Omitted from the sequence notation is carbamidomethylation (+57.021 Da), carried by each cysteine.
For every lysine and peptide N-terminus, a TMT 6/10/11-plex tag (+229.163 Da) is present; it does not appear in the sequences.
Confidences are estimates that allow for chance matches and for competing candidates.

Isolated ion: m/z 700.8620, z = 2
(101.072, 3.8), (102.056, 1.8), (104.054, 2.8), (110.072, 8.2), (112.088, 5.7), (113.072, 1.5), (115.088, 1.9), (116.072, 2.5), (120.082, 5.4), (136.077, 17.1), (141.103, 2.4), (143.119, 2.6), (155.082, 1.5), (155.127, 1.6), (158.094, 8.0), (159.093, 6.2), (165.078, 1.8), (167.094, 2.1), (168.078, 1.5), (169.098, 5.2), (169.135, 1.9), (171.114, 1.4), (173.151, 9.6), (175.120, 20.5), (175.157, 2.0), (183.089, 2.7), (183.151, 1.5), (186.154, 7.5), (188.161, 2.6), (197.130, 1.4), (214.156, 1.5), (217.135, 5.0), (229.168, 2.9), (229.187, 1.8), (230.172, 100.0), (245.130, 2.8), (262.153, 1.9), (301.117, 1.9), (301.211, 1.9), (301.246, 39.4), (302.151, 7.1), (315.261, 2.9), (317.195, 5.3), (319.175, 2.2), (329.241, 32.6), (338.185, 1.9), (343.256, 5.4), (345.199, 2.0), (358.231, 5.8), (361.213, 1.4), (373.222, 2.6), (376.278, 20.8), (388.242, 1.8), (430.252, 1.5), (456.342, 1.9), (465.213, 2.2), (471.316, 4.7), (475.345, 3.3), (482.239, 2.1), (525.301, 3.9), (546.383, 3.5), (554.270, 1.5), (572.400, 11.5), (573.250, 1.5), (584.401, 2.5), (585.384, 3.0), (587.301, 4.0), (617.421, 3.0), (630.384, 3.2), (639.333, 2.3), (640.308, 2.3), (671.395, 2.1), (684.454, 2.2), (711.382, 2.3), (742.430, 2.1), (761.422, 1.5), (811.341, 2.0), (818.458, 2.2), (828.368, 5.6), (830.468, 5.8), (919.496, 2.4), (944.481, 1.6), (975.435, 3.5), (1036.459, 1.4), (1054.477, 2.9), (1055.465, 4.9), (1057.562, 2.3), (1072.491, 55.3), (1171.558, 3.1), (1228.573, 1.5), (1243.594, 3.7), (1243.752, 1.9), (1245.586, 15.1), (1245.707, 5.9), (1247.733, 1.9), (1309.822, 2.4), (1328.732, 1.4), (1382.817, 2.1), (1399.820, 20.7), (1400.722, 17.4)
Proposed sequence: VPFGMGTYGSR [99%]
Modifications: only the fixed ones | Chemical formula: C60[13C]4H98N15[15N]O17S | Calculated mass: 1399.7121 Da | Precursor error: -1.9 ppm | Bonds covered: 10 of 10 | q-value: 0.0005 | Organism: Cupriavidus necator | Precursor neutral mass: 1399.709 Da | Stretches of unproven order: none
Matched peaks:
intact tag	230.172
y10	1072.491
a1	301.246
b1	329.241
y1	175.120
precursor	1400.722
imm. Y	136.077
y1-NH3	158.094
y3-NH3	302.151
imm. R-NH3	112.088
y8	828.368
imm. F	120.082
y10-NH3	1055.465
y9	975.435
b4	630.384
y10-H2O	1054.477
imm. M	104.054
b7	919.496
y6	640.308
b6	818.458
y4-NH3	465.213
y3	319.175
y4	482.239
y8-NH3	811.341
y2	262.153
b5	761.422

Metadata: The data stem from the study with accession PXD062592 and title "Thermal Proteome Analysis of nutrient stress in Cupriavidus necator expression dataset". The biological source of the sample is Cupriavidus necator H16. Enzymatic digestion was performed using trypsin. These spectra were measured on Q Exactive. Fragments with a clear isotope pattern were recalculated as singly charged ions.